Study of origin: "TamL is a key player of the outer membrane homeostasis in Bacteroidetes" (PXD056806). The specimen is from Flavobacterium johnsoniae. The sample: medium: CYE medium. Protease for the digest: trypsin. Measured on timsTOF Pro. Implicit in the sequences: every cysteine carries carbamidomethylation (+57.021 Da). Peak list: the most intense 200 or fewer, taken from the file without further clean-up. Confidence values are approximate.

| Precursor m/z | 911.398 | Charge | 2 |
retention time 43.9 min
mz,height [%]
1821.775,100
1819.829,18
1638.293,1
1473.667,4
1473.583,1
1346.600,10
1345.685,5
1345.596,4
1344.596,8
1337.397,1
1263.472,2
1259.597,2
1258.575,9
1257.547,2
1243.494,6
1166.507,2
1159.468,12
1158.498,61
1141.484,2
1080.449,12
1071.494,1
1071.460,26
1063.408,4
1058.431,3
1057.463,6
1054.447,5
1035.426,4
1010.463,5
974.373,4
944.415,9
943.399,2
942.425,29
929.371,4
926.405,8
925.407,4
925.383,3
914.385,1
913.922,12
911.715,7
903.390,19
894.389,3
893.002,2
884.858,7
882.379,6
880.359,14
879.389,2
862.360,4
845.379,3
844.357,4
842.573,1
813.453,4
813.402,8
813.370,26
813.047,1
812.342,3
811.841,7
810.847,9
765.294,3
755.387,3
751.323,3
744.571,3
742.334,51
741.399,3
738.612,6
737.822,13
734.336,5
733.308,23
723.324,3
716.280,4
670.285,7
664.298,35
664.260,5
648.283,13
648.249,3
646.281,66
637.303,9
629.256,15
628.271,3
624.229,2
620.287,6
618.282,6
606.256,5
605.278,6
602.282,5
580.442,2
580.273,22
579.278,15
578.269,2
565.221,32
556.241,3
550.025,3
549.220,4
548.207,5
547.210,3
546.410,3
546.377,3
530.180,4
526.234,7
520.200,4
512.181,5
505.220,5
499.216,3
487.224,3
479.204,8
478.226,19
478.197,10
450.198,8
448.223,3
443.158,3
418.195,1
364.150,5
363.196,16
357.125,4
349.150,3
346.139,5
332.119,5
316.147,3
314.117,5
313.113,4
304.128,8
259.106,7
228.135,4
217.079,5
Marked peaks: 363.196 [y3+ +TSR]; 478.226 [y4+ +D]; 579.278 [y5+ +T]; 742.334 [y6+ +Y]; 813.370 [y7+ +A]; 942.425 [y8+ +E]; 1071.460 [y9+ +E]; 1158.498 [y10+ +S]; 1257.547 [y11+ +V]; 1344.596 [y12+ +S]; 810.847 [y14++ +FE]; 349.150 [b3+ +SNF]; 478.197 [b4+ +E]; 565.221 [b5+ +S]; 664.298 [b6+ +V]; 751.323 [b7+ +S]; 880.359 [b8+ +E]; 1080.449 [b10+ +EA]; 1243.494 [b11+ +Y]; 925.383 [y8-NH3+]; 1054.447 [y9-NH3+]; 1141.484 [y10-NH3+]; 620.287 [y11-H2O++]; 332.119 [b3-NH3+]; 547.210 [b5-H2O+]; 548.207 [b5-NH3+]; 646.281 [b6-H2O+]; 733.308 [b7-H2O+]; 862.360 [b8-H2O+]; 1063.408 [b10-NH3+]; 450.198 [a4+]; 1821.775 [precursor+]; 346.139 [int(FES-H2O)]; 364.150 [int(FES)]; 1345.596 [y12+ iso1]
Top candidate: SNFESVSEEAYTDTSR
Probability correct: 0.99
Matched intensity: 57%
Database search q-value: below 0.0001
Protein: Hypothetical lipoprotein (Fjoh_2300, A5FHJ6)
Organism: Flavobacterium johnsoniae
Measured neutral mass: 1820.781 Da